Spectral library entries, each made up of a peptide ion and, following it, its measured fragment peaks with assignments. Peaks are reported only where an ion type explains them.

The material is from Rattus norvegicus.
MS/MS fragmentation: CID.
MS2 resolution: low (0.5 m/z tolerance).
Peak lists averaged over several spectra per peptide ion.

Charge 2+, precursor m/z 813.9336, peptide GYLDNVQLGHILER
136.1: I = 16 [immonium Y], 175.1: I = 96 [y1+], 193.1: I = 69 [a2+], 221.1: I = 134 [b2+], 304.1: I = 101 [y2+],
316.2: I = 14 [b3-H2O+], 334.2: I = 57 [b3+], 417.2: I = 207 [y3+], 449.2: I = 55 [b4+], 450.1: I = 19 [b4+ M+1],
474.3: I = 41 [y8-H2O++], 530.3: I = 176 [y4+], 535.3: I = 23 [a5+], 546.2: I = 125 [b5-NH3+], 563.2: I = 53 [b5+],
589.8: I = 224 [y10++], 634.3: I = 50 [a6+], 645.2: I = 225 [b6-NH3+], 647.3: I = 226 [y11++], 662.3: I = 160 [b6+],
667.4: I = 220 [y5+], 703.9: I = 322 [y12++], 724.4: I = 769 [y6+], 773.3: I = 130 [b7-NH3+], 790.3: I = 95 [b7+],
805.4: I = 542 [precursor-H2O++], 837.5: I = 561 [y7+], 886.5: I = 76 [b8-NH3+], 903.4: I = 67 [b8+], 948.5: I = 182 [y8-NH3+],
965.5: I = 999 [y8+], 1064.5: I = 241 [y9+], 1097.5: I = 109 [b10+], 1178.6: I = 176 [y10+], 1210.6: I = 108 [b11+],
1293.6: I = 348 [y11+], 1452.7: I = 80 [b13+]
Estimated confidence: almost certain